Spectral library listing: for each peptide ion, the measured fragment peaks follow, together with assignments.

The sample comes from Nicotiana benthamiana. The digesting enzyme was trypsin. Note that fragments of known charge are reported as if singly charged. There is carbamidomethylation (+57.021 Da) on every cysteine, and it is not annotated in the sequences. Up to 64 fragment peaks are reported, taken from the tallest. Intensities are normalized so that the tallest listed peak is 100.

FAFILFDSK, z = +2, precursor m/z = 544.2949
103.055 / 1.8
109.065 / 1.1
113.060 / 1.0
120.081 / 100.0 Imm-F
123.081 / 4.6
129.102 / 3.4 y1-H2O
130.086 / 1.3 y1-NH3
133.086 / 1.2
139.075 / 1.4
147.113 / 2.2 y1
169.086 / 2.2
172.990 / 1.7
189.992 / 1.2
191.118 / 41.2 a2
199.181 / 1.3 internal-IL-CO
216.134 / 2.3 y2-H2O
219.113 / 29.6 b2
227.175 / 2.1 internal-IL
228.008 / 1.2
230.024 / 1.7
233.165 / 16.4 internal-FI-CO
234.145 / 19.5 y2
252.048 / 1.7
254.027 / 1.7
261.160 / 10.6 internal-FI
272.107 / 1.8
290.117 / 2.7
321.160 / 4.2
332.196 / 3.6 internal-AFI
349.172 / 10.3 y3
366.181 / 9.7 b3
373.251 / 1.0
374.244 / 3.9 internal-FIL
376.187 / 4.2 internal-LFD
445.281 / 1.2 internal-AFIL
451.271 / 1.7 a4
479.266 / 1.3 b4
489.271 / 1.1 internal-ILFD
496.240 / 14.7 y4
591.315 / 1.2 y5-H2O
609.325 / 32.5 y5
722.409 / 17.0 y6
869.477 / 28.1 y7
940.515 / 7.9 y8
ID confidence: firm

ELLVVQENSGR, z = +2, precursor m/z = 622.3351
101.071 / 6.9 Imm-Q
102.055 / 4.1 a1
106.050 / 13.5
110.072 / 7.1
116.071 / 11.5
120.081 / 12.1
129.102 / 22.5
130.065 / 8.8
130.086 / 5.4
136.076 / 15.2
143.081 / 8.0
147.113 / 7.1
158.092 / 3.9 y1-NH3
159.092 / 7.3
161.092 / 8.2
171.076 / 4.1
175.119 / 9.2 y1
181.133 / 4.3
185.165 / 16.1 internal-LV-CO
187.144 / 9.7
189.087 / 12.8
197.129 / 8.7
213.160 / 9.4 internal-LV
214.109 / 10.8
215.139 / 34.8 a2
225.123 / 7.5 b2-H2O
229.118 / 4.2
234.145 / 5.9
240.134 / 8.8
243.134 / 45.8 b2
256.131 / 5.6
274.187 / 6.1
284.160 / 18.0
302.171 / 4.4
310.211 / 4.2
321.191 / 4.6
327.166 / 6.1
338.205 / 22.7 b3-H2O
356.218 / 27.2 b3
409.281 / 6.2
432.209 / 10.1
433.215 / 11.7 y4
437.276 / 8.1 b4-H2O
455.262 / 5.0
455.285 / 6.8 b4
560.279 / 6.5
560.304 / 5.6
562.258 / 18.3 y5
645.356 / 4.2
673.288 / 5.3 y6-NH3
690.317 / 47.1 y6
717.887 / 4.0
775.403 / 7.4
789.385 / 100.0 y7
888.453 / 54.7 y8
903.442 / 4.7
904.444 / 13.1
1001.540 / 23.1 y9
1003.509 / 4.4
1127.574 / 3.7
1242.641 / 14.4
1244.686 / 5.4
1462.737 / 10.0
1561.805 / 6.5
ID confidence: firm

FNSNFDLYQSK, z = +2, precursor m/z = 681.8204
101.071 / 3.3 Imm-Q
102.055 / 2.6
103.055 / 2.5
110.072 / 9.2
120.081 / 100.0 Imm-F
123.081 / 4.2
127.087 / 9.7
129.102 / 11.5 y1-H2O
130.065 / 3.3
130.086 / 4.6 y1-NH3
136.076 / 13.7 Imm-Y
147.113 / 10.7 y1
155.082 / 6.7
159.092 / 2.8
165.102 / 2.2
169.086 / 2.3
175.087 / 4.1
175.119 / 5.9
185.165 / 4.9
186.088 / 2.5
187.108 / 2.5
202.082 / 9.5 internal-NS
207.113 / 6.0
213.160 / 2.4
215.139 / 2.3
216.098 / 2.2 internal-QS
216.134 / 2.6 y2-H2O
217.097 / 20.3
234.124 / 7.0 a2
234.145 / 19.5 y2
235.108 / 2.3
245.092 / 14.1 b2-NH3
262.119 / 35.9 b2
292.129 / 4.2 internal-YQ
304.129 / 2.1
331.140 / 3.1 b3-H2O
332.124 / 2.9 b3-NH3
344.193 / 6.9 y3-H2O
345.177 / 9.6 y3-NH3
349.151 / 6.9 b3
362.203 / 11.6 y3
401.146 / 5.5
429.141 / 2.1
446.167 / 5.2 b4-NH3
464.178 / 2.7 internal-SNFD
525.267 / 22.0 y4
533.250 / 3.2
548.213 / 2.7
560.279 / 2.3
593.236 / 2.2 b5-NH3
638.351 / 19.9 y5
753.379 / 23.6 y6
799.448 / 10.2
819.447 / 6.0
900.447 / 20.4 y7
997.462 / 2.4 y8-NH3
1011.527 / 3.7
1014.490 / 12.3 y8
1083.514 / 2.1 y9-H2O
1084.501 / 3.2 y9-NH3
1101.522 / 36.7 y9
1215.566 / 4.8 y10
1226.534 / 4.6
1496.849 / 2.2
ID confidence: firm

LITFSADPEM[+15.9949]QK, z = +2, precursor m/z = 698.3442
101.071 / 9.8 Imm-Q
102.055 / 7.6 Imm-E
110.072 / 7.1
120.081 / 22.9 Imm-F
129.102 / 20.9 y1-H2O
130.086 / 9.3 y1-NH3
136.076 / 28.8
147.113 / 17.5 y1
148.060 / 7.2
175.119 / 9.4
183.055 / 7.3
187.144 / 27.9 internal-IT-CO
199.181 / 93.3 a2
201.123 / 4.7
209.117 / 8.6
213.302 / 5.6
215.139 / 12.8 internal-IT
216.098 / 4.7
218.150 / 4.6
221.128 / 36.4 internal-TF-CO
227.175 / 47.6 b2
228.134 / 7.1
235.108 / 7.2 internal-FS
243.080 / 45.0
249.123 / 18.4 internal-TF
258.145 / 5.2 y2-NH3
292.129 / 7.1
310.212 / 16.3 b3-H2O
318.145 / 4.7 internal-TFS-H2O
326.153 / 51.0
328.223 / 18.9 b3
336.155 / 5.2 internal-TFS
418.229 / 8.4
422.207 / 11.6 y3
469.252 / 11.1
547.273 / 4.9
560.279 / 10.6
584.304 / 28.5 y5-CH4SO
648.303 / 100.0 y5
654.346 / 9.3
660.357 / 9.8
704.339 / 4.5
728.405 / 13.2
748.386 / 4.5 b7
763.330 / 17.5 y6
770.369 / 6.5 y7-CH4SO
775.380 / 26.0
792.403 / 56.9
834.366 / 16.9 y7
846.421 / 33.2
857.401 / 16.5 y8-CH4SO
878.438 / 10.8
879.553 / 8.2
921.399 / 51.1 y8
945.489 / 10.5
946.492 / 16.0
1004.470 / 9.4 y9-CH4SO
1068.467 / 17.7 y9
1105.516 / 20.4 y10-CH4SO
1146.545 / 12.9
1151.503 / 4.9 y10-H2O
1169.515 / 36.0 y10
1394.771 / 6.5
1653.793 / 7.9
ID confidence: firm

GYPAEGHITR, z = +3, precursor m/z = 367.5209
101.071 / 2.9
102.055 / 3.1 Imm-E
110.072 / 9.6 Imm-H
112.087 / 1.9 Imm-R-NH3
115.087 / 1.3
116.071 / 1.1
119.049 / 1.8
120.081 / 5.2
127.087 / 1.3
129.102 / 11.7
130.086 / 4.4
136.076 / 85.4 Imm-Y
141.102 / 29.2 internal-PA-CO
147.113 / 6.4
149.023 / 1.3
155.081 / 2.1
157.133 / 1.4
158.092 / 1.5 y1-NH3
169.097 / 23.9 internal-PA
169.133 / 1.2
171.113 / 1.1
173.092 / 5.2 internal-AE-CO
175.119 / 15.3 y1
187.071 / 1.1 internal-EG
187.144 / 1.2 internal-IT-CO
193.097 / 100.0 a2
195.088 / 2.5 internal-GH
197.128 / 1.5 internal-IT-H2O
199.180 / 1.3
201.087 / 4.1 internal-AE
214.760 / 6.8
215.139 / 1.6 internal-IT
221.092 / 7.3 b2
226.119 / 1.2
232.616 / 4.0
242.666 / 1.2
244.140 / 2.0
244.165 / 2.0
246.613 / 2.6
263.658 / 2.2 y4++
268.039 / 2.2
276.166 / 13.3 y2
288.203 / 6.5
298.139 / 6.2 internal-PAE
301.129 / 4.1
306.119 / 1.3 internal-EGH-H2O
324.130 / 1.3 internal-EGH
335.204 / 1.3
355.161 / 1.3 internal-PAEG
387.271 / 3.6
389.251 / 17.6 y3
395.167 / 1.9 internal-AEGH
430.172 / 1.6
464.226 / 1.7
484.324 / 8.2
492.220 / 5.8 internal-PAEGH
504.220 / 2.2
508.251 / 1.3
526.310 / 6.8 y4
583.331 / 34.5 y5
694.363 / 8.5 y6-H2O
712.373 / 39.3 y6
783.411 / 59.7 y7
880.463 / 35.0 y8
ID confidence: firm

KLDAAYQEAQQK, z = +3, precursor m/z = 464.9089
101.071 / 17.3 Imm-Q
102.055 / 6.7 Imm-E
110.072 / 1.9
119.049 / 3.0
120.081 / 2.0
129.066 / 4.3
129.102 / 18.9 y1-H2O
130.086 / 4.6 y1-NH3
136.076 / 100.0 Imm-Y
143.118 / 4.4
147.113 / 9.6 y1
155.118 / 5.1
173.129 / 2.1
181.097 / 2.8
183.076 / 1.6
187.108 / 4.7
200.103 / 3.8 internal-AQ
213.280 / 1.8
213.288 / 6.8
213.299 / 1.8
213.304 / 1.6
240.098 / 2.2 internal-QE-H2O
240.134 / 2.1
241.082 / 3.9
257.124 / 2.4 internal-QQ
257.161 / 5.8 y2-H2O
258.108 / 5.6 internal-QE
258.145 / 10.4 y2-NH3
275.171 / 8.6 y2
292.129 / 4.6 internal-YQ
300.155 / 1.7 internal-LDA
311.135 / 4.7 internal-QEA-H2O
312.119 / 1.8
328.161 / 2.0 internal-AQQ
329.146 / 2.1 internal-QEA
357.213 / 3.0 b3
368.193 / 3.0
369.176 / 1.7
371.192 / 2.1 internal-LDAA
385.219 / 4.8 y3-H2O
386.203 / 8.3 y3-NH3
400.256 / 1.5 a4
403.229 / 4.0 y3
410.239 / 1.6 b4-H2O
421.171 / 3.5 internal-YQE
428.250 / 7.3 b4
456.252 / 2.2
457.241 / 1.9 y4-NH3
471.293 / 9.1 a5
474.267 / 18.9 y4
481.277 / 3.2 b5-H2O
499.287 / 53.3 b5
585.299 / 5.0 y5-H2O
603.310 / 30.4 y5
634.356 / 6.0 a6
644.341 / 1.7 b6-H2O
662.351 / 16.3 b6
679.378 / 6.4
696.332 / 1.9
713.358 / 4.1 y6-H2O
714.342 / 26.0 y6-NH3
731.368 / 7.5 y6
790.409 / 4.1 b7
929.506 / 3.8
ID confidence: firm